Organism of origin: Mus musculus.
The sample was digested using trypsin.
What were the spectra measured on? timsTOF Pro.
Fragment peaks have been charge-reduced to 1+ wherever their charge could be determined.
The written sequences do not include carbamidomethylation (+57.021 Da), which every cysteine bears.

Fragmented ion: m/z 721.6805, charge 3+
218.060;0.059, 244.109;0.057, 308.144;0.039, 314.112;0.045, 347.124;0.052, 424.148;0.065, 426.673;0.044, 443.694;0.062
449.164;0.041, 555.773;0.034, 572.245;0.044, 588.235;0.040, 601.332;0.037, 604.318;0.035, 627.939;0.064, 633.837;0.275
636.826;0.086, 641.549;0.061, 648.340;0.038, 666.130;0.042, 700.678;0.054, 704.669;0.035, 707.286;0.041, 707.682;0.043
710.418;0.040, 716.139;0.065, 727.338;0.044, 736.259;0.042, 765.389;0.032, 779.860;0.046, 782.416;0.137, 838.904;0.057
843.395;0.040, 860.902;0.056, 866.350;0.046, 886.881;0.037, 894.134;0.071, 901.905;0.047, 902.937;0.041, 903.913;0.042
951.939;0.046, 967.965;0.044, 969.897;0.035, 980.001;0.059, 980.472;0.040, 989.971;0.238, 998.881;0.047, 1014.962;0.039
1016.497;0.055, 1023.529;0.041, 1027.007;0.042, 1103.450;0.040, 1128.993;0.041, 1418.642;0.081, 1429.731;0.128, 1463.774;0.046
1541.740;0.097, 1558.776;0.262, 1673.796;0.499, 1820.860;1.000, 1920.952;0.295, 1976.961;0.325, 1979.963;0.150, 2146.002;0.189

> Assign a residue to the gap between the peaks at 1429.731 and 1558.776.
The spacing comes out at 129.045. That corresponds to glutamate (E), residue mass 129.043.

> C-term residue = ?
The residue is arginine (R).

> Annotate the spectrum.
782.42: y6 | 633.84: y10²⁺ | 1429.73: y11 | 1558.78: y12 | 1673.80: y13 | 1820.86: y14 | 1976.96: y16 | 244.11: b2 | 1541.74: y12-NH3 | 980.47: y16-NH3²⁺

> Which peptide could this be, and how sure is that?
{"WGVFDEYNVDRPFYISR": "firm"}